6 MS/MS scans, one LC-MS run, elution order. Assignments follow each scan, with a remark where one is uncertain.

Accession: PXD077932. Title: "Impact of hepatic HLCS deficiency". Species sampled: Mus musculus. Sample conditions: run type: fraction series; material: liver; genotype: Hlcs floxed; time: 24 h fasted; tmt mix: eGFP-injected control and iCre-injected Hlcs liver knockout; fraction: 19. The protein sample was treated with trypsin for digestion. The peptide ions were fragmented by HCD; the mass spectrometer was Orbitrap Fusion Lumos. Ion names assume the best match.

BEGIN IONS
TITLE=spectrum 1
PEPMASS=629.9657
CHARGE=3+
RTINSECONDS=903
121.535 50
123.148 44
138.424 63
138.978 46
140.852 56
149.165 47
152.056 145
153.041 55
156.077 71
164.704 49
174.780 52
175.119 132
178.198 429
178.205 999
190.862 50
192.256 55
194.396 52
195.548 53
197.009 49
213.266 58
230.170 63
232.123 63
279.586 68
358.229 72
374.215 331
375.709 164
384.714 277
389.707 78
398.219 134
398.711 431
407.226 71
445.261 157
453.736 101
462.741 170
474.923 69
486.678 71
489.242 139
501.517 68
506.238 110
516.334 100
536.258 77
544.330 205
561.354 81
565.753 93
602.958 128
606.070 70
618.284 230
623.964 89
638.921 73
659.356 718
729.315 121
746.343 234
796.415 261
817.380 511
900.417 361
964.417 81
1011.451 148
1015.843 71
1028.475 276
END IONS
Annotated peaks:
m/z 175.119: y_1 +R
m/z 374.215: y_3 +AQ
m/z 489.242: y_4 +D
m/z 618.284: y_5 +E
m/z 746.343: y_6 +Q
m/z 817.380: y_7 +A
m/z 964.417: y_8 +M(+15.99)
m/z 358.229: b_1 +(+229.16)-Q
m/z 445.261: b_2 +S
m/z 544.330: b_3 +V
m/z 659.356: b_4 +N(+0.98)
m/z 796.415: b_5 +H
m/z 398.711: b_5^2
m/z 462.741: b_6^2 +Q
m/z 536.258: b_7^2 +M(+15.99)
m/z 729.315: y_6-NH3
m/z 900.417: y_8-CH4SO
m/z 1028.475: y_9-CH4SO
m/z 389.707: b_5-H2O^2
m/z 453.736: b_6-H2O^2
m/z 516.334: a_3
m/z 623.964: p-H2O^3
m/z 230.170: cleaved tag
Possible identities:
1. (+229.16)-QSVN(+0.98)HQM(+15.99)AQEDAQR, 99%
Molecular formula: C72[13C]4H123N24[15N]O29S
Theoretical neutral mass: 1886.8744 Da
Precursor mass error: +0.5 ppm
Explained intensity: 54%

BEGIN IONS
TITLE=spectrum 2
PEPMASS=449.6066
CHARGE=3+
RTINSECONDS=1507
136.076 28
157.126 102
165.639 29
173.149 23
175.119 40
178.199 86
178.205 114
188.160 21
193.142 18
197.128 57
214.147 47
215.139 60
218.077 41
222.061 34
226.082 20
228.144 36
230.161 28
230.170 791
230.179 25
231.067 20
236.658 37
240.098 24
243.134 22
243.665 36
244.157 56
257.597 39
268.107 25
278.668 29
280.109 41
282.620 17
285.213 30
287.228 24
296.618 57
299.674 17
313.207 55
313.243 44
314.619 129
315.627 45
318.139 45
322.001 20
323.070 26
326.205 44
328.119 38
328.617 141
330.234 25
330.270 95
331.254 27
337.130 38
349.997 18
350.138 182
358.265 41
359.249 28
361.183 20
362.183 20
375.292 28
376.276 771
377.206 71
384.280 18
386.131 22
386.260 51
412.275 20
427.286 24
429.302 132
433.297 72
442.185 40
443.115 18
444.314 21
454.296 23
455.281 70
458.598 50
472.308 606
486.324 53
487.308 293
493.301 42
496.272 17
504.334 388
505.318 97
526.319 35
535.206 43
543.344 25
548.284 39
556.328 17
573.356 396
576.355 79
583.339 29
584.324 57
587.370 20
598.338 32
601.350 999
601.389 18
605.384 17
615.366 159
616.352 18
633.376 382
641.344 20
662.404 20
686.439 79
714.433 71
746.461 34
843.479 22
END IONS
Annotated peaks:
m/z 376.276: y_1 +K(+229.16)
m/z 504.334: y_2 +Q
m/z 633.376: y_3 +E
m/z 746.461: y_4 +L
m/z 472.308: b_2 +K(+229.16)N
m/z 236.658: b_2^2
m/z 601.350: b_3 +E
m/z 714.433: b_4 +L
m/z 843.479: b_5 +E
m/z 358.265: y_1-H2O
m/z 359.249: y_1-NH3
m/z 486.324: y_2-H2O
m/z 487.308: y_2-NH3
m/z 244.157: y_2-NH3^2
m/z 615.366: y_3-H2O
m/z 616.352: y_3-NH3
m/z 454.296: b_2-H2O
m/z 455.281: b_2-NH3
m/z 228.144: b_2-NH3^2
m/z 583.339: b_3-H2O
m/z 584.324: b_3-NH3
m/z 330.270: a_1
m/z 444.314: a_2
m/z 573.356: a_3
m/z 686.439: a_4
m/z 215.139: internal-EL-CO
m/z 243.134: internal-EL
m/z 230.170: cleaved tag
Possible identities:
1. K(+229.16)NELEQK(+229.16), 70%
2. (+229.16)-KNELEQK(+229.16), 5%
3. something else, 25%

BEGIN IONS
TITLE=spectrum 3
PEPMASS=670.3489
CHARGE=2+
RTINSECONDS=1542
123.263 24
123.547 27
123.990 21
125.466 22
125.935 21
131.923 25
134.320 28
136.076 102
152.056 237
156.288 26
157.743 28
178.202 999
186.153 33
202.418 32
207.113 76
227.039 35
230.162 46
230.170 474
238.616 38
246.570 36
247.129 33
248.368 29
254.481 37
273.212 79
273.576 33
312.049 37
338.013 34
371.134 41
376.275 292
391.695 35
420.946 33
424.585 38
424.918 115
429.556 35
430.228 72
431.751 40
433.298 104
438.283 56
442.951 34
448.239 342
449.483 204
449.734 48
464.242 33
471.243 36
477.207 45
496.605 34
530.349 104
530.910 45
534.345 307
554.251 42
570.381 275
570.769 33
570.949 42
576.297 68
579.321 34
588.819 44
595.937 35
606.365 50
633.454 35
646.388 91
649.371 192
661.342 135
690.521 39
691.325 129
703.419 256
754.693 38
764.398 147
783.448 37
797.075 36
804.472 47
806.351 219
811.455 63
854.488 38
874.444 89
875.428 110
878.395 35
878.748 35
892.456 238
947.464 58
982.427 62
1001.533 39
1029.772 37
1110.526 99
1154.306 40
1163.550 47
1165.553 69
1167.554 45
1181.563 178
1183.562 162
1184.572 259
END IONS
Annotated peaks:
m/z 376.275: y_1 +K(+229.16)
m/z 433.298: y_2 +G
m/z 534.345: y_3 +T
m/z 649.371: y_4 +D
m/z 764.398: y_5 +D
m/z 892.456: y_6 +Q
m/z 448.239: b_1 +(+229.16)-W(+31.99)
m/z 576.297: b_2 +Q
m/z 691.325: b_3 +D
m/z 806.351: b_4 +D
m/z 874.444: y_6-H2O
m/z 875.428: y_6-NH3
m/z 661.342: p-H2O^2
m/z 230.170: cleaved tag
Possible identities:
1. (+229.16)-W(+31.99)QDDTGK(+229.16), 90%
Molecular formula: C52[13C]8H92N12[15N]2O20
Theoretical neutral mass: 1338.6821 Da
Precursor mass error: +0.8 ppm
Explained intensity: 34%

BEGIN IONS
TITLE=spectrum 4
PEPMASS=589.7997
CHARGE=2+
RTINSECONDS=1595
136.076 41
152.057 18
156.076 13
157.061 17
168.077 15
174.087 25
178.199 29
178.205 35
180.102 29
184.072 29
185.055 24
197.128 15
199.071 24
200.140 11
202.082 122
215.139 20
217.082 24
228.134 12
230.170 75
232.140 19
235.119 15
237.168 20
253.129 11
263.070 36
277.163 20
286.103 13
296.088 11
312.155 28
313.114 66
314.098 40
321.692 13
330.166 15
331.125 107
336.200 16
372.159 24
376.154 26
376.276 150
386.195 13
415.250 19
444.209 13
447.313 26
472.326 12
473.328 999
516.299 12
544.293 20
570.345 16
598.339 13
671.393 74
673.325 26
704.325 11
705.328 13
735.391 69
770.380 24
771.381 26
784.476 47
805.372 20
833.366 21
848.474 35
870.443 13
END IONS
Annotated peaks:
m/z 376.276: y_1 +K(+229.16)
m/z 473.328: y_2 +P
m/z 735.391: y_4 +M(+15.99)D
m/z 848.474: y_5 +L
m/z 202.082: b_2 +NS
m/z 331.125: b_3 +E
m/z 444.209: b_4 +L
m/z 570.345: y_3-H2O
m/z 671.393: y_4-CH4SO
m/z 784.476: y_5-CH4SO
m/z 184.072: b_2-H2O
m/z 185.055: b_2-NH3
m/z 313.114: b_3-H2O
m/z 314.098: b_3-NH3
m/z 174.087: a_2
m/z 199.071: internal-SE-H2O
m/z 217.082: internal-SE
m/z 263.070: internal-M(+15.99)D
m/z 312.155: internal-SEL-H2O
m/z 330.166: internal-SEL
m/z 376.154: internal-LM(+15.99)D
m/z 230.170: cleaved tag
Possible identities:
1. NSELM(+15.99)DPK(+229.16), 99%
Molecular formula: C46[13C]4H84N11[15N]O18S
Theoretical neutral mass: 1177.5852 Da
Precursor mass error: -0.3 ppm
Explained intensity: 75%

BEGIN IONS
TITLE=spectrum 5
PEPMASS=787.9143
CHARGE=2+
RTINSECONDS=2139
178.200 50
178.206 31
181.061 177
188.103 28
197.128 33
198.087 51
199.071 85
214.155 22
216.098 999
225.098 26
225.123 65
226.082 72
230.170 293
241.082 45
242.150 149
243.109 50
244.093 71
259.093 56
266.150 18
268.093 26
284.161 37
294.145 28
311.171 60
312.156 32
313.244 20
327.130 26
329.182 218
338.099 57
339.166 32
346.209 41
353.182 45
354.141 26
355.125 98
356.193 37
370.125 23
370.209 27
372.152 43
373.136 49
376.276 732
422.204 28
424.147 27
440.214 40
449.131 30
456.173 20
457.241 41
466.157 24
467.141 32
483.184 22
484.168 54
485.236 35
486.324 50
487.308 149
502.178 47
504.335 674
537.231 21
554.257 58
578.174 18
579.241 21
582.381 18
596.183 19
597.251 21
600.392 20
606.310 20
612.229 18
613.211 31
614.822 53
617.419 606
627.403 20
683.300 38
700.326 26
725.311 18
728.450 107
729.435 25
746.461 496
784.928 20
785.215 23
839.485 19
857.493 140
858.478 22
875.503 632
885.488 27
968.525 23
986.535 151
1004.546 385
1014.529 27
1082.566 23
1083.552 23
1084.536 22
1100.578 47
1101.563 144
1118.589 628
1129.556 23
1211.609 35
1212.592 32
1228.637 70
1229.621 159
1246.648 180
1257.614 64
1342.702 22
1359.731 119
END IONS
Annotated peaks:
m/z 376.276: y_1 +K(+229.16)
m/z 504.335: y_2 +Q
m/z 617.419: y_3 +L
m/z 746.461: y_4 +E
m/z 875.503: y_5 +E
m/z 1004.546: y_6 +E
m/z 1118.589: y_7 +N
m/z 1246.648: y_8 +Q
m/z 1359.731: y_9 +L
m/z 216.098: b_2 +SQ
m/z 329.182: b_3 +L
m/z 457.241: b_4 +Q
m/z 700.326: b_6 +NE
m/z 486.324: y_2-H2O
m/z 487.308: y_2-NH3
m/z 600.392: y_3-NH3
m/z 728.450: y_4-H2O
m/z 729.435: y_4-NH3
m/z 857.493: y_5-H2O
m/z 858.478: y_5-NH3
m/z 986.535: y_6-H2O
m/z 1100.578: y_7-H2O
m/z 1101.563: y_7-NH3
m/z 1228.637: y_8-H2O
m/z 1229.621: y_8-NH3
m/z 614.822: y_8-H2O^2
m/z 1342.702: y_9-NH3
m/z 198.087: b_2-H2O
m/z 199.071: b_2-NH3
m/z 311.171: b_3-H2O
m/z 312.156: b_3-NH3
m/z 440.214: b_4-NH3
m/z 554.257: b_5-NH3
m/z 683.300: b_6-NH3
m/z 188.103: a_2
m/z 214.155: internal-QL-CO
m/z 226.082: internal-NE-H2O
m/z 241.082: internal-EE-H2O
m/z 242.150: internal-QL
m/z 243.109: internal-QN
m/z 244.093: internal-NE
m/z 259.093: internal-EE
m/z 354.141: internal-QNE-H2O
m/z 355.125: internal-NEE-H2O
m/z 356.193: internal-LQN
m/z 370.209: internal-QLQ
m/z 372.152: internal-QNE
m/z 373.136: internal-NEE
m/z 485.236: internal-LQNE
m/z 502.178: internal-NEEE
m/z 230.170: cleaved tag
Possible identities:
1. SQLQNEEELQK(+229.16), 99%
Molecular formula: C63[13C]4H112N17[15N]O25
Theoretical neutral mass: 1573.8151 Da
Precursor mass error: -0.6 ppm
Explained intensity: 84%

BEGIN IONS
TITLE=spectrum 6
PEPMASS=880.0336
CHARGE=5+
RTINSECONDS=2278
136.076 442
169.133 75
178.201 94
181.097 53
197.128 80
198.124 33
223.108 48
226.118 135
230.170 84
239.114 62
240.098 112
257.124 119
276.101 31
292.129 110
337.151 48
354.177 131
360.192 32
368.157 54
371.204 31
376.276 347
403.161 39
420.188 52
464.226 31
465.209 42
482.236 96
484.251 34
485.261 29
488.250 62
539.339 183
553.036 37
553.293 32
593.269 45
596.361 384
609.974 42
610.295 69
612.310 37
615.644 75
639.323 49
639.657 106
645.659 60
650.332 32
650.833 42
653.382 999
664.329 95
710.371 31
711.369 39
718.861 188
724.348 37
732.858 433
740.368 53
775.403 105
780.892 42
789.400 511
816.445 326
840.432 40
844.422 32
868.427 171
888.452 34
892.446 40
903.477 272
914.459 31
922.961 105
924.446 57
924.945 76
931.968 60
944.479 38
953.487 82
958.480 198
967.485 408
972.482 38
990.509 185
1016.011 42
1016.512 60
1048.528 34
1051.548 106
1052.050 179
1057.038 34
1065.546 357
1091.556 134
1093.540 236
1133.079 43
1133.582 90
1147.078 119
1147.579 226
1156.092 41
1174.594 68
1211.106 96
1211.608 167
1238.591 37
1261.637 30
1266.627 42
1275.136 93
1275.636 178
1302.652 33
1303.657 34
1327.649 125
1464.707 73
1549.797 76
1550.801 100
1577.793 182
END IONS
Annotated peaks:
m/z 376.276: y_1 +K(+229.16)
m/z 539.339: y_2 +Y
m/z 596.361: y_3 +G
m/z 653.382: y_4 +G
m/z 816.445: y_5 +Y
m/z 903.477: y_6 +S
m/z 990.509: y_7 +S
m/z 1091.556: y_8 +T
m/z 1238.591: y_9 +M(+15.99)
m/z 924.446: y_14^2
m/z 484.251: b_4
m/z 612.310: b_5 +Q
m/z 740.368: b_6 +Q
m/z 868.427: b_7 +Q
m/z 1093.540: b_9 +PQ
m/z 1327.649: b_11 +PH
m/z 664.329: b_11^2
m/z 1464.707: b_12 +H
m/z 732.858: b_12^2
m/z 1577.793: b_13 +I
m/z 789.400: b_13^2
m/z 888.452: b_15^2 +PT
m/z 931.968: b_16^2 +S
m/z 967.485: b_17^2 +A
m/z 1016.011: b_18^2 +P
m/z 1065.546: b_19^2 +V
m/z 1147.078: b_20^2 +Y
m/z 1211.106: b_21^2 +Q
m/z 1275.136: b_22^2 +Q
m/z 1174.594: y_9-CH4SO
m/z 1302.652: y_10-CH4SO
m/z 892.446: y_14-CH4SO^2
m/z 724.348: b_12-NH3^2
m/z 780.892: b_13-NH3^2
m/z 922.961: b_16-H2O^2
m/z 958.480: b_17-H2O^2
m/z 1057.038: b_19-NH3^2
m/z 1266.627: b_22-NH3^2
m/z 840.432: a_7
m/z 1549.797: a_13
m/z 169.133: internal-PV-CO
m/z 197.128: internal-PV
m/z 198.124: internal-QP-CO
m/z 226.118: internal-QP
m/z 257.124: internal-QQ
m/z 276.101: internal-QM(+15.99)
m/z 292.129: internal-YQ
m/z 354.177: internal-QQP
m/z 360.192: internal-PVY
m/z 420.188: internal-YQQ
m/z 482.236: internal-QQQP
m/z 485.261: internal-PHHI
m/z 488.250: internal-PVYQ
m/z 610.295: internal-PQQQQ
m/z 710.371: internal-PQPHHI
m/z 136.076: imm Y
m/z 230.170: cleaved tag
m/z 924.945: y_14^2 13C
m/z 1016.512: b_18^2 13C
m/z 1147.579: b_20^2 13C
m/z 1211.608: b_21^2 13C
m/z 1275.636: b_22^2 13C
m/z 1303.657: y_10-CH4SO 13C
m/z 1550.801: a_13 13C
Possible identities:
1. RPTEQQQPQPHHIPTSAPVYQQPQQQQM(+15.99)TSSYGGYK(+229.16), 98%
Molecular formula: C188[13C]4H292N55[15N]O61S
Theoretical neutral mass: 4395.1294 Da
Precursor mass error: +0.5 ppm
Explained intensity: 81%